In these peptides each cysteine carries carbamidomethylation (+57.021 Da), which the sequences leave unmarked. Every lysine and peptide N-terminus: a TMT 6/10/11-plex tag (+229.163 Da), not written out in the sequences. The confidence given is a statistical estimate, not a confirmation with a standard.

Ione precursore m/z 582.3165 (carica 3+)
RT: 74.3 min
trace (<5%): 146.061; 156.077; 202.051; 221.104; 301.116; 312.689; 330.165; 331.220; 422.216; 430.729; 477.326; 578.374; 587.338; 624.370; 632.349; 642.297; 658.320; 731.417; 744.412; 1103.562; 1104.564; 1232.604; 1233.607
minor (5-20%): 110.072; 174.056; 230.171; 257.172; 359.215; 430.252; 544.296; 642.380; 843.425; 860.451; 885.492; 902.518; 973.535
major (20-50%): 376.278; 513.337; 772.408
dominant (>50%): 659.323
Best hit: EANDIIW(+31.99)EHK
How sure: highly likely
Runners-up: n/a
Modifications: dioxidation on W7; Error: +4.5 ppm; Explained intensity: 88%; Cleavages seen: 9 of 9; Taxon: Desulfitobacterium hafniense; Precursor neutral mass: 1743.928 Da; Stretches of unproven order: none
Interpreted peaks: 110.072 -> immonium H, 230.171 -> intact tag, 257.172 -> y2++, 301.116 -> internal AND, 312.689 -> y3-H2O++, 331.220 -> a1+, 359.215 -> b1+, 376.278 -> y1+, 422.216 -> y4-NH3++, 430.252 -> b2+, 430.729 -> y4++, 513.337 -> y2+, 544.296 -> b3+, 624.370 -> y3-H2O+, 642.297 -> b4-NH3+, 642.380 -> y3+, 659.323 -> b4+, 744.412 -> a5+, 772.408 -> b5+, 843.425 -> y4-NH3+, 860.451 -> y4+, 885.492 -> b6+, 973.535 -> y5+, 1103.562 -> b7+, 1104.564 -> b7+ isotope, 1232.604 -> b8+, 1233.607 -> b8+ isotope

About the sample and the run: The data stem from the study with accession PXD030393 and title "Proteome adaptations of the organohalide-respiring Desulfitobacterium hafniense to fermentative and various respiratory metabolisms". Sample source (organism): Desulfitobacterium hafniense DCB-2. Experimental condition: strain: DCB-2; material: cells; extract: OFF-Gel peptide fraction; fraction: 02. Digestion enzyme: trypsin. These are HCD spectra acquired on Orbitrap Fusion Lumos.